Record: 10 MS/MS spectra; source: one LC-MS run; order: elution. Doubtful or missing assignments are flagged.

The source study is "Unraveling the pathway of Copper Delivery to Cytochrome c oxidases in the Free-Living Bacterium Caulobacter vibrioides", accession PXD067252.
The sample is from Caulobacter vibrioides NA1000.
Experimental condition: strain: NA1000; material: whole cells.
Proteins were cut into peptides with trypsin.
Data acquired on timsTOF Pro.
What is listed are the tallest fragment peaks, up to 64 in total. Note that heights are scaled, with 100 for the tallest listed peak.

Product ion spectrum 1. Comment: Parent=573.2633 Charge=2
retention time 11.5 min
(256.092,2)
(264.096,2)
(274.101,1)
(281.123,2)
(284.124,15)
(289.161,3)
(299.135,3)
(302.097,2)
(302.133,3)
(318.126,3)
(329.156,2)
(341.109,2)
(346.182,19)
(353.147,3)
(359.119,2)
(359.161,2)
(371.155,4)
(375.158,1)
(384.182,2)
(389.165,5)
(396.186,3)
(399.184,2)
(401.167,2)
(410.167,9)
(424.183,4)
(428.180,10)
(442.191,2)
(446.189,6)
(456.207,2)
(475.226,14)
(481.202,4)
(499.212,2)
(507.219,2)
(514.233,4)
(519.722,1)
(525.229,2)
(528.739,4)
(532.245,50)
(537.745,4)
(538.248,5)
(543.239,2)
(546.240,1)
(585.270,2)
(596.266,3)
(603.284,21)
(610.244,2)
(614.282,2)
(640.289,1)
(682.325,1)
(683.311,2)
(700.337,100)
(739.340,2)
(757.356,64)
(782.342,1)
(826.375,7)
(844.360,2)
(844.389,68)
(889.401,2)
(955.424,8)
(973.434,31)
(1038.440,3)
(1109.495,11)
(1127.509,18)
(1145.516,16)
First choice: ATESGPAGEGGGR
Probability correct: 99%
Modified residues: none
Precursor mass error: +1.0 ppm
Bond coverage: 10 of 12
Source protein: Small ribosomal subunit protein uS3 (rpsC, B8H4E0)
Organism: Caulobacter vibrioides
Identified fragments: y3 = 289.161 | y4 = 346.182 | y5 = 475.226 | y6 = 532.245 | y7 = 603.284 | y8 = 700.337 | y9 = 757.356 | y10 = 844.389 | y11 = 973.434 | y12++ = 537.745 | b3 = 302.133 | b4 = 389.165 | b5 = 446.189 | b6 = 543.239 | b7 = 614.282 | y4-NH3 = 329.156 | y6-H2O = 514.233 | y7-H2O = 585.270 | y8-H2O = 682.325 | y8-NH3 = 683.311 | y9-H2O = 739.340 | y10-H2O = 826.375 | y11-H2O = 955.424 | y12-H2O++ = 528.739 | b3-H2O = 284.124 | b4-H2O = 371.155 | b5-H2O = 428.180 | b6-H2O = 525.229 | b7-H2O = 596.266 | precursor = 1145.516 | int(ESG-H2O) = 256.092 | int(ESG) = 274.101 | int(TES) = 318.126 | y12++ M+1 = 538.248

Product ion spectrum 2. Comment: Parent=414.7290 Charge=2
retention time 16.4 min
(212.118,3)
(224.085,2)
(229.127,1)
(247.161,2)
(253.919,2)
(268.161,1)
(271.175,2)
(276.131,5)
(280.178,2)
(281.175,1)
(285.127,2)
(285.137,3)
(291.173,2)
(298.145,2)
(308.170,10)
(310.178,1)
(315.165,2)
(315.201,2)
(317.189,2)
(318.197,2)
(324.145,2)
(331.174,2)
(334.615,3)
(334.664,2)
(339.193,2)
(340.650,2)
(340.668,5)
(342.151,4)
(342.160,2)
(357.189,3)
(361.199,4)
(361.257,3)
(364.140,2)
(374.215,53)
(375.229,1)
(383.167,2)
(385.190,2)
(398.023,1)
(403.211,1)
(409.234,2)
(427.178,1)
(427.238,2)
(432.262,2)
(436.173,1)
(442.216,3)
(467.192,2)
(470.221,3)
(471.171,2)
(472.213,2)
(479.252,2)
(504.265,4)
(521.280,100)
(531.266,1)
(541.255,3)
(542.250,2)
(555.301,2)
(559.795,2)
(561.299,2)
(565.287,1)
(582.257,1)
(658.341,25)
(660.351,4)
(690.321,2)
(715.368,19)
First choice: LGHFGAAR
Probability correct: 98%
Modified residues: none
Precursor mass error: +3.9 ppm
Bond coverage: 5 of 7
Source protein: Aminopeptidase N (pepN, P37893)
Organism: Caulobacter vibrioides
Identified fragments: y3 = 317.189 | y4 = 374.215 | y5 = 521.280 | y6 = 658.341 | y7 = 715.368 | b3 = 308.170 | y2-NH3 = 229.127 | y4-NH3 = 357.189 | y5-NH3 = 504.265 | b6-H2O = 565.287 | a3 = 280.178 | int(FGA) = 276.131

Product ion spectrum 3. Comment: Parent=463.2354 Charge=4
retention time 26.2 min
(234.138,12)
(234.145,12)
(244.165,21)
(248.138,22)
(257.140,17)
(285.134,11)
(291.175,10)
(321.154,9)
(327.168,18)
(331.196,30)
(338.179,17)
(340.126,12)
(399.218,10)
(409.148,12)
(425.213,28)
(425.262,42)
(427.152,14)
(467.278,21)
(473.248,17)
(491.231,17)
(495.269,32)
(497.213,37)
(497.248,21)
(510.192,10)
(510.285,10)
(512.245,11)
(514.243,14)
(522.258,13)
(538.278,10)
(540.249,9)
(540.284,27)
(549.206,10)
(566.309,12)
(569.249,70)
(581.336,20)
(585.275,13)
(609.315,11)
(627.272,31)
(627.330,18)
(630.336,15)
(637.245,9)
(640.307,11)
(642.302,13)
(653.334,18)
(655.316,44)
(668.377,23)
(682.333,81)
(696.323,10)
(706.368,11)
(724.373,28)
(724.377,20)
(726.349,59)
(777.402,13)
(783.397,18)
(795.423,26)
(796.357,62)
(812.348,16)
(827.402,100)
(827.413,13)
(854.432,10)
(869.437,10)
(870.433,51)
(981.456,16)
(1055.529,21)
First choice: PLFHASAAGQSDSHLSPK
Probability correct: 99%
Modified residues: none
Precursor mass error: +0.3 ppm
Bond coverage: 11 of 17
Source protein: TonB-dependent outer membrane channel HutA (hutA, A0A0H3CA06)
Organism: Caulobacter vibrioides
Identified fragments: y2 = 244.165 | y3 = 331.196 | y5 = 581.336 | y5++ = 291.175 | y6 = 668.377 | y7 = 783.397 | y8 = 870.433 | y10 = 1055.529 | b4 = 495.269 | b4++ = 248.138 | b5 = 566.309 | b6 = 653.334 | b6++ = 327.168 | b7 = 724.377 | b8 = 795.423 | y9-NH3 = 981.456 | y9-NH3++ = 491.231 | b7-H2O = 706.368 | b8-H2O = 777.402 | a4 = 467.278 | int(SHL) = 338.179 | int(DSH) = 340.126 | int(SHLS) = 425.213

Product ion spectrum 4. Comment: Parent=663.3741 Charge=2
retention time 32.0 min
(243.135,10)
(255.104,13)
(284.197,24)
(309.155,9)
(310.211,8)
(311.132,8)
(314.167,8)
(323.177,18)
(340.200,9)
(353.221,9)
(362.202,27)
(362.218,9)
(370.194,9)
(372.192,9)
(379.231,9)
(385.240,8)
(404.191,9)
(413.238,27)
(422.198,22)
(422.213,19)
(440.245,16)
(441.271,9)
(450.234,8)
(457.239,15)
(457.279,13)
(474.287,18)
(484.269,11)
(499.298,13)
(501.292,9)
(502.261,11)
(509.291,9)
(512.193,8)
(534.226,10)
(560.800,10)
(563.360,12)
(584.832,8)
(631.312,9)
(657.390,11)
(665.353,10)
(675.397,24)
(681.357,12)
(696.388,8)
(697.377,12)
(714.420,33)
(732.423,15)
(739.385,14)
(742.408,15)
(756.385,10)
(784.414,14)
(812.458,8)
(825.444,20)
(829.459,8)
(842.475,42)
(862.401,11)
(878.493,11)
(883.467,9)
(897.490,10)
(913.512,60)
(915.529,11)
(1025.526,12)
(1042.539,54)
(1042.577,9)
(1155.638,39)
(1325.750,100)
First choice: no peptide assigned

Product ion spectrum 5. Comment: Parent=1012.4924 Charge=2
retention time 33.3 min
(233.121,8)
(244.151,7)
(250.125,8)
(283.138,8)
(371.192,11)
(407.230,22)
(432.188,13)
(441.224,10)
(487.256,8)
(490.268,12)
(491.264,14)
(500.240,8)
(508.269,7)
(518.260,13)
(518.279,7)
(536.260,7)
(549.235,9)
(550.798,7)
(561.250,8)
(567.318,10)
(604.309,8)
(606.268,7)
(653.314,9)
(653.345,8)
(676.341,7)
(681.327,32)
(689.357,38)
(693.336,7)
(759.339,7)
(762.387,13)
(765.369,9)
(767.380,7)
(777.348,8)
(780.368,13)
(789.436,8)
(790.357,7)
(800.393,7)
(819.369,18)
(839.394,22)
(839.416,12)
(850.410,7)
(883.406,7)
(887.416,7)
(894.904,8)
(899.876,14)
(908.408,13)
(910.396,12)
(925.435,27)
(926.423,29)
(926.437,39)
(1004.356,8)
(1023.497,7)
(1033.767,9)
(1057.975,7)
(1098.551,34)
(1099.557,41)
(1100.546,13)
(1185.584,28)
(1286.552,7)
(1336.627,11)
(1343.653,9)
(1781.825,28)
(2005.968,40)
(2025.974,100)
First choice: LQ(deam)QFYSASPPNTPANPYK
Probability correct: 80%
Runners-up: LQQ(deam)FYSASPPNTPANPYK - 20%
Localization is not certain.
Source protein: Uncharacterized protein (CCNA_00594, A0A0H3C660)
Organism: Caulobacter vibrioides
Identified fragments (top candidate): y3 = 407.230 | y6 = 689.357 | y10 = 1098.551 | y11 = 1185.584 | y13 = 1343.653 | y16 = 1781.825 | b3 = 371.192 | b4 = 518.260 | b5 = 681.327 | b7 = 839.394 | b8 = 926.423 | b9 = 1023.497 | y8-NH3 = 887.416 | b8-H2O = 908.408 | a4 = 490.268 | int(PAN) = 283.138 | y10 M+1 = 1099.557

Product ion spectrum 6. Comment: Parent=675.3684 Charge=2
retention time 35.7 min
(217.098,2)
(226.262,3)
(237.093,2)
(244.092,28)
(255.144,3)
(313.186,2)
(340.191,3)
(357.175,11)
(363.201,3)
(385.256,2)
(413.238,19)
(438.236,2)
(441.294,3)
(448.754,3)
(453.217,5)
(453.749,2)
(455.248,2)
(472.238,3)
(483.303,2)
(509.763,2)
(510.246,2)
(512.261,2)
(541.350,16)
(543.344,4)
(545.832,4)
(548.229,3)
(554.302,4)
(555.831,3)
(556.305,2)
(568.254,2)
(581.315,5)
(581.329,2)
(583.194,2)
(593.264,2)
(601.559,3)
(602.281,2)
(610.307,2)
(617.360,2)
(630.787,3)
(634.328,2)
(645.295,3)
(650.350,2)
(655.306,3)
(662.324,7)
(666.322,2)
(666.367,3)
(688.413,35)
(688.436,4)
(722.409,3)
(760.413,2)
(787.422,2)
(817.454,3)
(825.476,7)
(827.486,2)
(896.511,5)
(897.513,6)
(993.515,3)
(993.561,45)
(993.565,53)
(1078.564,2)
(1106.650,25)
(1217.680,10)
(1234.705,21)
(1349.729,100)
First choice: DQLPAHFGVLPR
Probability correct: 99%
Modified residues: none
Precursor mass error: -2.2 ppm
Bond coverage: 9 of 11
Source protein: Conserved hypothetical cytosolic protein (CCNA_01109, A0A0H3C8N6)
Organism: Caulobacter vibrioides
Identified fragments: y3 = 385.256 | y5 = 541.350 | y6 = 688.413 | y7 = 825.476 | y7++ = 413.238 | y8 = 896.511 | y8++ = 448.754 | y9 = 993.565 | y10 = 1106.650 | y11 = 1234.705 | b2 = 244.092 | b3 = 357.175 | b6 = 662.324 | b10 = 1078.564 | y2-NH3 = 255.144 | y11-NH3 = 1217.680 | b6-NH3 = 645.295 | a6 = 634.328 | precursor-H2O++ = 666.367 | precursor = 1349.729 | int(PAHFG) = 510.246

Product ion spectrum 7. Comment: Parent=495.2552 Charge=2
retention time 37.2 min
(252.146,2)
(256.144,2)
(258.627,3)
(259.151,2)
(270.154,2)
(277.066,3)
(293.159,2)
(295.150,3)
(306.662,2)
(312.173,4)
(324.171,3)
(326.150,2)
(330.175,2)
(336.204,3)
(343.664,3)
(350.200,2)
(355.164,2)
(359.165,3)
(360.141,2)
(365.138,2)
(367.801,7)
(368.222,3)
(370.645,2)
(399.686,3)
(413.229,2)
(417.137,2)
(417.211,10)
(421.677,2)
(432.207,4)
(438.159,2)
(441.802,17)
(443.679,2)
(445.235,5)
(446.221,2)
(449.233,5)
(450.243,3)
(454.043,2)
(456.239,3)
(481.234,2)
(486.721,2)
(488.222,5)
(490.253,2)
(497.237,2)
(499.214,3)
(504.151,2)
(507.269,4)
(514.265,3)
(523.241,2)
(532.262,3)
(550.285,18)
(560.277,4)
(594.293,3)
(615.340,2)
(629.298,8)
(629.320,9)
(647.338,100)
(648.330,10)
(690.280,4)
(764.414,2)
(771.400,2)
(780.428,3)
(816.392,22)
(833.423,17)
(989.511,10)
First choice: GVWPTHHR
Probability correct: 99%
Modified residues: none
Precursor mass error: -3.3 ppm
Bond coverage: 5 of 7
Source protein: Succinate--CoA ligase [ADP-forming] subunit beta (sucC, B8GYZ1)
Organism: Caulobacter vibrioides
Identified fragments: y2 = 312.173 | y3 = 449.233 | y4 = 550.285 | y5 = 647.338 | y5++ = 324.171 | y6 = 833.423 | y6++ = 417.211 | y2-NH3 = 295.150 | y3-NH3 = 432.207 | y5-H2O = 629.320 | y6-NH3 = 816.392

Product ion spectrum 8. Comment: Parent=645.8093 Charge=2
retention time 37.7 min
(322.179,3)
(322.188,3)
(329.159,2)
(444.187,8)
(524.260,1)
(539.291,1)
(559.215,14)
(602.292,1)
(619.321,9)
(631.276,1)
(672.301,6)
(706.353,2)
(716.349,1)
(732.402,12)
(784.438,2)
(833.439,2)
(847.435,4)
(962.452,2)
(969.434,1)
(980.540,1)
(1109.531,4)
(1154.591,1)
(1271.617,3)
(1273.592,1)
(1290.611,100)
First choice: no peptide assigned

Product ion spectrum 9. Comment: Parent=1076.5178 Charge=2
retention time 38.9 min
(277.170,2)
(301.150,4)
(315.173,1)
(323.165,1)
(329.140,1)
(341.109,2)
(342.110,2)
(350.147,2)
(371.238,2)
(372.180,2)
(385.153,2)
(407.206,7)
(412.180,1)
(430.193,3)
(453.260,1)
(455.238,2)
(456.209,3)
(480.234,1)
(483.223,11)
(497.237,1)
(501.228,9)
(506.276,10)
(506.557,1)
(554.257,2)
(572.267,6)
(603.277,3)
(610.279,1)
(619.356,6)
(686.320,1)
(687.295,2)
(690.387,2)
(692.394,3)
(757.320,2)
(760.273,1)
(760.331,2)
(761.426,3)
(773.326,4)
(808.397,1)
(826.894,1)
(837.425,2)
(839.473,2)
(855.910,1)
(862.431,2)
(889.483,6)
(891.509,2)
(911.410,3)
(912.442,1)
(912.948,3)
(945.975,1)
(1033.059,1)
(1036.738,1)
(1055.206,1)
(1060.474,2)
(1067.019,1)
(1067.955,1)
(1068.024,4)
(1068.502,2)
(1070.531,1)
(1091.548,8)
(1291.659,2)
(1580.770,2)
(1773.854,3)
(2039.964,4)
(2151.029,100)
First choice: DGGVTAAN(deam)SSSISDGAAALVMTR
Probability correct: 80%
Runners-up: DGGVTAANSSSISDGAAALVMTR selected as M+1 - 15%
The extra dalton could be deamidation or an isotope peak.
Source protein: Acetyl-CoA acetyltransferase (CCNA_00938, A0A0H3C4Z7)
Organism: Caulobacter vibrioides
Identified fragments (top candidate): y3 = 407.206 | y4 = 506.276 | y5 = 619.356 | y6 = 690.387 | y7 = 761.426 | y9 = 889.483 | y11 = 1091.548 | y13 = 1291.659 | y16 = 1580.770 | y19++ = 912.442 | b4 = 329.140 | b5 = 430.193 | b6 = 501.228 | b7 = 572.267 | b8 = 687.295 | b5-H2O = 412.180 | b6-H2O = 483.223 | b7-H2O = 554.257 | a4 = 301.150 | y19++ M+1 = 912.948

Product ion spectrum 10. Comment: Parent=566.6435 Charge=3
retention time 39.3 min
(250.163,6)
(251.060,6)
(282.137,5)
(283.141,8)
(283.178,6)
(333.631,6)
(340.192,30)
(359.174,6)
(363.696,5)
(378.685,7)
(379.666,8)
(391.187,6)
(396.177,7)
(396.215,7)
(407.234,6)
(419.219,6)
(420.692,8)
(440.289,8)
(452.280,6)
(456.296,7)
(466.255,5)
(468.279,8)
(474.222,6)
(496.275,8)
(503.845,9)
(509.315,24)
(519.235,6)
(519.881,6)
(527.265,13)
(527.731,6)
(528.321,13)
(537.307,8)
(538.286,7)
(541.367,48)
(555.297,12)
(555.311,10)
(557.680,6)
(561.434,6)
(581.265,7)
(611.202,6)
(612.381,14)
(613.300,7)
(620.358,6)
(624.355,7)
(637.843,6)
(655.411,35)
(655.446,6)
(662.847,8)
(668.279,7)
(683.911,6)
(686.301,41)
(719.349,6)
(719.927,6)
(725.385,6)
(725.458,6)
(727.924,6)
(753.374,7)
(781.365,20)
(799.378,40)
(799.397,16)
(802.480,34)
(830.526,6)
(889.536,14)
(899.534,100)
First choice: DESKPELPFNPALLK
Probability correct: 90%
Modified residues: none
Precursor mass error: +3.0 ppm
Bond coverage: 6 of 14
Source protein: DNA-directed RNA polymerase subunit alpha (rpoA, B8H4F8)
Organism: Caulobacter vibrioides
Identified fragments: y5 = 541.367 | y6 = 655.411 | y7 = 802.480 | y8 = 899.534 | y12++ = 683.911 | b6 = 686.301 | b7 = 799.378 | b6-H2O = 668.279 | b7-H2O = 781.365 | b7-H2O++ = 391.187 | int(NPA) = 283.141 | int(KPEL) = 468.279